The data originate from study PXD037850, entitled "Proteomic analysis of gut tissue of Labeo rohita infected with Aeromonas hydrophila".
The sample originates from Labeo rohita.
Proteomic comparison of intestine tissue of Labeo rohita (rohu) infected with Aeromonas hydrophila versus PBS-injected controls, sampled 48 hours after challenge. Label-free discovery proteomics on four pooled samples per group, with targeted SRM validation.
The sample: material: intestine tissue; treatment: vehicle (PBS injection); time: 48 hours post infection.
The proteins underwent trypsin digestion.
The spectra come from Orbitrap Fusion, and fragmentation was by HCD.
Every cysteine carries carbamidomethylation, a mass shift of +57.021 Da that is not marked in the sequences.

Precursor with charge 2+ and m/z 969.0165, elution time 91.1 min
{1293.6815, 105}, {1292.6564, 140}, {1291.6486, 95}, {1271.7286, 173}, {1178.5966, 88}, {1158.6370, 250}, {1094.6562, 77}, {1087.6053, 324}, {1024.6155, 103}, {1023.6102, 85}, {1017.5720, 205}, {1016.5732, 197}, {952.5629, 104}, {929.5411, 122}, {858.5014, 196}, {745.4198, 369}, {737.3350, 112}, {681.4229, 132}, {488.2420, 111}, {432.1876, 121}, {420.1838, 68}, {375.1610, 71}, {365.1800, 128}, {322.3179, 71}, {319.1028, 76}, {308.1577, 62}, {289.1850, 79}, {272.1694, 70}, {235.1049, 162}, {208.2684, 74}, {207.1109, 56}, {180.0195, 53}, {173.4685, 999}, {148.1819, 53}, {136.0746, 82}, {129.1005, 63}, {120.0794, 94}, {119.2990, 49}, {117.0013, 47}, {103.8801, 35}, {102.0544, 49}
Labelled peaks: 129.1005 is y_1-18, 136.0746 is imm(Y), 207.1109 is a_2, 235.1049 is b_2, 319.1028 is internal CSA, 365.1800 is y_3, 432.1876 is internal AICS, 681.4229 is y_7-64, 745.4198 is y_7, 858.5014 is y_8, 929.5411 is y_9, 1016.5732 is y_10, 1017.5720 is y_10 isotope, 1023.6102 is y_11-64, 1024.6155 is y_11-64 isotope, 1087.6053 is y_11, 1158.6370 is y_12, 1271.7286 is y_13
Candidates, best first: {"YAICSALAASALPALVM[+15.9949]AK": 0.99}
Formula: C86H145N21O25S2
Precursor mass error: +1.2 ppm
Bond coverage: 9 of 18
Observed mass: 1936.018 Da
Residues the ladder does not order: Y1-A2, I3-A6, P13-V16, M17-K19